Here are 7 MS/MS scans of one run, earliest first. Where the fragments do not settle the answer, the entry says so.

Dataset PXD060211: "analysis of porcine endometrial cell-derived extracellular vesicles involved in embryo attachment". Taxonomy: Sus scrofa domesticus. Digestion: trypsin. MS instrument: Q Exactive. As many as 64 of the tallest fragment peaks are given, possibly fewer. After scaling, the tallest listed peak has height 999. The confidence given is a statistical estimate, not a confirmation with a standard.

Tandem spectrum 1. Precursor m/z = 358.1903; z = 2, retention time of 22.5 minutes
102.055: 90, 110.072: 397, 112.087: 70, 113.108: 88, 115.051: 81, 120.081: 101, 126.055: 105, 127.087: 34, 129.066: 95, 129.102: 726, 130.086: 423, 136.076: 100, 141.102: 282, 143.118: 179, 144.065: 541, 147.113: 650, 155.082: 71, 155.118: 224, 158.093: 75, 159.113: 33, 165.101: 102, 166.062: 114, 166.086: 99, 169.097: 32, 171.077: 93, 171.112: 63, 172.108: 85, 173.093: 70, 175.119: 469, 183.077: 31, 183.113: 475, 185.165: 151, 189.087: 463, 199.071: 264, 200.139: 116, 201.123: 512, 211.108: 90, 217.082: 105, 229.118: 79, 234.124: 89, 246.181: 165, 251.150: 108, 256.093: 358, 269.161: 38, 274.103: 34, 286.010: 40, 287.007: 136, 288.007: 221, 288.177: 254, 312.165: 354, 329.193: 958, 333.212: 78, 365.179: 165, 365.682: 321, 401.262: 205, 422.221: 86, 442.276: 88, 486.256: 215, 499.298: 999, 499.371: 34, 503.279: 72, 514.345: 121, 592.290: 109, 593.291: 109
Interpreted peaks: 499.298 y5, 329.193 y3, 175.119 y1, 189.087 a2, 256.093 b3-H2O, 312.165 y3-NH3, 199.071 b2-H2O, 217.082 b2, 442.276 y4, 158.093 y1-NH3, 112.087 immonium R-NH3, 274.103 b3
Likeliest peptide: DTGLPGR, unlikely
Neutral mass: 714.366 Da

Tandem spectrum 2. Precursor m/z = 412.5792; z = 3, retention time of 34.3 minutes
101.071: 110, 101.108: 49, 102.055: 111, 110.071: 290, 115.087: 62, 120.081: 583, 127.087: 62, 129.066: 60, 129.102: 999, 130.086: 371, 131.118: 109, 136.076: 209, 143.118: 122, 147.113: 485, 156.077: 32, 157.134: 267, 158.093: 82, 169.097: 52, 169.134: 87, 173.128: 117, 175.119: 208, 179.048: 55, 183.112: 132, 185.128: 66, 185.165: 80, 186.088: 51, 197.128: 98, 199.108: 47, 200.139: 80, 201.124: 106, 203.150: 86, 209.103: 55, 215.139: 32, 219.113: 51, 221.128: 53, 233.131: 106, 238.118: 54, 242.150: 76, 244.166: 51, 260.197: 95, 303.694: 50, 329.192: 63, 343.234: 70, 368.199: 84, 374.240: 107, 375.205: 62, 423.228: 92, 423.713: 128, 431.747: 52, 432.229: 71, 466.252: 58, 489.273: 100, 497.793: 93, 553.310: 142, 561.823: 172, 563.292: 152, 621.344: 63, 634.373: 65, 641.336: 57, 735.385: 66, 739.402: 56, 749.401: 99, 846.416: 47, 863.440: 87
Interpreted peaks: 129.102 y1-H2O, 120.081 immonium F, 147.113 y1, 130.086 y1-NH3, 423.713 b7-NH3++, 749.401 b6, 260.197 y2, 423.228 b7-H2O++, 863.440 b7, 432.229 b7++, 375.205 b6++, 221.128 a2, 244.166 y4++, 101.108 immonium K, 846.416 b7-NH3
Likeliest peptide: TFTRRSNLIK, possible
Neutral mass: 1234.716 Da

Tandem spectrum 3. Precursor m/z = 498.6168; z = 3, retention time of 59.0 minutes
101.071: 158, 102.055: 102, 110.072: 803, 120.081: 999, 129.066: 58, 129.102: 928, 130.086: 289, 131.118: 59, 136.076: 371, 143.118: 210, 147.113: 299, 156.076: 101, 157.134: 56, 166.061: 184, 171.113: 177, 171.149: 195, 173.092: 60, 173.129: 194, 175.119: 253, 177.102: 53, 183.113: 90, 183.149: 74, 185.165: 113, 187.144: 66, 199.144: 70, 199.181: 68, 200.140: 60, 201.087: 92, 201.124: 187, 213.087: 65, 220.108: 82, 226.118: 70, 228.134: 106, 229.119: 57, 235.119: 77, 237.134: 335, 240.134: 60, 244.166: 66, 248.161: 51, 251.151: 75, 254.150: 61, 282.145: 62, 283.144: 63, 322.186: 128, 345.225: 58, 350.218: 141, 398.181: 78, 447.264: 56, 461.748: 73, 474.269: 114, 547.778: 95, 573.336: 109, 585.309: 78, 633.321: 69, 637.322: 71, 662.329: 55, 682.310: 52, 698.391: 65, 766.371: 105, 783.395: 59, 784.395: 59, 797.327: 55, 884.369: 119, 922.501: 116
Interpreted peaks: nothing assigned
Likeliest peptide: no confident match
Neutral mass: 1492.829 Da

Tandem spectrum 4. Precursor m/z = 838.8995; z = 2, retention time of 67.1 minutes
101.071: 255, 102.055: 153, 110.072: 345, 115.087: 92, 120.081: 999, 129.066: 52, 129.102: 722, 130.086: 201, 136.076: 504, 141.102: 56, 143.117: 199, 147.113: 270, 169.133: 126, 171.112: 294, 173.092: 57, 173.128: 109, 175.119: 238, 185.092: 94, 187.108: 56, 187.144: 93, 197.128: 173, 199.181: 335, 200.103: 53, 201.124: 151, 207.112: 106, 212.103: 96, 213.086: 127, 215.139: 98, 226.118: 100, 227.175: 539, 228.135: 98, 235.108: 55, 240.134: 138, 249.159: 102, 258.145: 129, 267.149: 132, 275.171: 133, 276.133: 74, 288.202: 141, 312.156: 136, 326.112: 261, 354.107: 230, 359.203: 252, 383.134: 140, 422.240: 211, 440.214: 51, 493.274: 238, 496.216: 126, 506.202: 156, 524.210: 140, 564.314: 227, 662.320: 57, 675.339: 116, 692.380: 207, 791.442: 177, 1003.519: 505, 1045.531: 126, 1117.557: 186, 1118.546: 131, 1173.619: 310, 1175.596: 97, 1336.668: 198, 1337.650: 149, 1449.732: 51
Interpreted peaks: nothing assigned
Likeliest peptide: unidentified
Neutral mass: 1675.784 Da

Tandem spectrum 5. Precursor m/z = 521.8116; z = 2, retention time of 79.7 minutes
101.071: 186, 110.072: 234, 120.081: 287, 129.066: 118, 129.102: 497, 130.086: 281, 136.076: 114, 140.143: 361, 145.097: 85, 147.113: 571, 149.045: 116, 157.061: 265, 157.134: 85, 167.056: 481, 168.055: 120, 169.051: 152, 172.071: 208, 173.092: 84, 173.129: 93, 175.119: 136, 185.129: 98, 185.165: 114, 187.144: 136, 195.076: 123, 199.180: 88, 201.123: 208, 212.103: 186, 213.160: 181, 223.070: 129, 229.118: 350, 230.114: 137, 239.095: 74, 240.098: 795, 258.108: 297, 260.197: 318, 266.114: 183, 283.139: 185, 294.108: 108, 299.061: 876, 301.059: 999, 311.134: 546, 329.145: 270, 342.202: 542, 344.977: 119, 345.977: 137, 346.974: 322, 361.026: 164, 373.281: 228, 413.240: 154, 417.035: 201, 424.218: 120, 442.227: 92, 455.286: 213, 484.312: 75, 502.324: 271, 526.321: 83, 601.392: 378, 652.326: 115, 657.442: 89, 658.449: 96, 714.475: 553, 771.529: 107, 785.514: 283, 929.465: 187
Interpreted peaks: 147.113 y1, 129.102 y1-H2O, 260.197 y2, 130.086 y1-NH3, 502.324 y4, 373.281 y3, 101.071 immonium Q, 413.240 b4, 652.326 b6-H2O, 185.129 b2, 157.134 a2, 484.312 y4-H2O
Likeliest peptide: ALEVQELLK, probable
Mods: none | Monoisotopic mass: 1041.6070 Da | Matched intensity: 19% | From protein: Transport and golgi organization 6 homolog (A0A8D0MK53) | Neutral mass: 1041.609 Da | Order not shown by the fragments: A1-L2, E3-V4

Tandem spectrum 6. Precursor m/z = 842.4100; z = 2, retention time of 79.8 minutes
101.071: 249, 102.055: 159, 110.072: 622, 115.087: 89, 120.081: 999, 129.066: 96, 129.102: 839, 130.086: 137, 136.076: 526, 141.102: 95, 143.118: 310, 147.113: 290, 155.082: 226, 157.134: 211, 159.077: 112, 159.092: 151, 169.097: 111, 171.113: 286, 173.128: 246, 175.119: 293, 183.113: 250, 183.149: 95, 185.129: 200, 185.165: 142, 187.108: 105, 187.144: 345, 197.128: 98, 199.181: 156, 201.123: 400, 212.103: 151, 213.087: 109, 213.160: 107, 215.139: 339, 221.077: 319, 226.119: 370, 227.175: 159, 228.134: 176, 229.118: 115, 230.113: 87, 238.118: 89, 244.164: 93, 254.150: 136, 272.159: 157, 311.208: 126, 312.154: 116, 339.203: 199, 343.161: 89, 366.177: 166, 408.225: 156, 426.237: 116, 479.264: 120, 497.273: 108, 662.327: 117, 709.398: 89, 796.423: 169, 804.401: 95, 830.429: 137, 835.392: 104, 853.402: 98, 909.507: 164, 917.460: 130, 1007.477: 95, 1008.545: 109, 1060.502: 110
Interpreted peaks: nothing assigned
Likeliest peptide: unassigned
Neutral mass: 1682.805 Da

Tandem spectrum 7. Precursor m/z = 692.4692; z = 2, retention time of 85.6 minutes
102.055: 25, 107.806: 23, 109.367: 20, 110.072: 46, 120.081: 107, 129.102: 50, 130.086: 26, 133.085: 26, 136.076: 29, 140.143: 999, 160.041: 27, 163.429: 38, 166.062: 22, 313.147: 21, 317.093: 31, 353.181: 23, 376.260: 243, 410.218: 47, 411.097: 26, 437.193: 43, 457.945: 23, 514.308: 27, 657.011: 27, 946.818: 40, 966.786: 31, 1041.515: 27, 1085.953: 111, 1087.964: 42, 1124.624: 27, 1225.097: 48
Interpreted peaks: nothing assigned
Likeliest peptide: no peptide assigned
Neutral mass: 1382.924 Da